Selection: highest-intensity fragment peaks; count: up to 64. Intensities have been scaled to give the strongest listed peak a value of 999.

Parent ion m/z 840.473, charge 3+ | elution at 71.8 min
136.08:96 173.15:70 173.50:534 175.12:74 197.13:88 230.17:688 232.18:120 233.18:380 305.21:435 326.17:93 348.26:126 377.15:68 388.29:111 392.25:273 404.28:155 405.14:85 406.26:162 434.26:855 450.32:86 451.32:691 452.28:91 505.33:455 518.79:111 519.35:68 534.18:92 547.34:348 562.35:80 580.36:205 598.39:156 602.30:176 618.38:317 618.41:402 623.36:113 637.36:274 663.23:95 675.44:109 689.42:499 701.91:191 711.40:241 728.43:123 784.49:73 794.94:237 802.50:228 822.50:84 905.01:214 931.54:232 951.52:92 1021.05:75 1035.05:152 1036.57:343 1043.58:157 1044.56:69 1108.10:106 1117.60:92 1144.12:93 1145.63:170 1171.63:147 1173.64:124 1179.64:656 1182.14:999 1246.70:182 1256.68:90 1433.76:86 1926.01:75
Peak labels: 451.32: y1 +K(tmtpro), 580.36: y2 +E, 711.40: y3 +M, 1036.57: y6 +PVE, 518.79: y6++, 1246.70: y8 +PL, 701.91: y9++ +R, 794.94: y11++ +GE, 951.52: y14++ +ALE, 1043.58: y16++ +IA, 434.26: b1 +(tmtpro)-E, 547.34: b2 +I, 618.38: b3 +A, 689.42: b4 +A, 802.50: b5 +L, 931.54: b6 +E, 1117.60: b8 +GE, 637.36: b9++ +R, 905.01: b14++, 1035.05: b16++ +ME, 562.35: y2-H2O, 784.49: b5-H2O, 1256.68: b9-NH3, 406.26: a1, 519.35: a2, 197.13: int(PV), 326.17: int(PVE), 305.21: intact tag
Plausible peptides: {"(tmtpro)-EIAALEGERPLPVEMEK(tmtpro)": "firm"}
Mods: a TMTpro tag on the N-terminus and a TMTpro tag on K17; Molecular formula: C99[13C]14H189N23[15N]4O34S; Monoisotopic mass: 2518.3962 Da; Share of listed intensity explained: 48%; Species: Rattus norvegicus

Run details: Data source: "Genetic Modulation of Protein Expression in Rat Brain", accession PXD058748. Derived from Rattus norvegicus. Recorded for this sample: material: whole brain. Proteins were subjected to digestion with trypsin. These are HCD spectra acquired on Orbitrap Fusion.